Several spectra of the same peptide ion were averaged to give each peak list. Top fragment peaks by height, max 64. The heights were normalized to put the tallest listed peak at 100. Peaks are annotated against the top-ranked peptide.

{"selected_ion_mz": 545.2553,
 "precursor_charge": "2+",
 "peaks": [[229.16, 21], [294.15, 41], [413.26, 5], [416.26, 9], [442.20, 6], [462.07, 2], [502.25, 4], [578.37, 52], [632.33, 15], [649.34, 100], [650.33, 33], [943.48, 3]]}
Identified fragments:
  294.15 b3-H2O
  413.26 a4
  578.37 y4
  632.33 y5-NH3
  649.34 y5
  650.33 y5 13C
  943.48 b8
Likeliest peptide: E(pyro)TVEAYHMK
Chance of being right: 0.90
Monoisotopic mass: 1088.4961 Da
Explained intensity: 86%
Protein: UTP--glucose-1-phosphate uridylyltransferase (galU, P0AEP3)
Protein's organism: Escherichia coli
Order taken from the database: E1-E4, Y6-M8

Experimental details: This one is from Escherichia coli. Fragmentation was done with HCD. The fragment scans are low resolution (about ±0.5 m/z).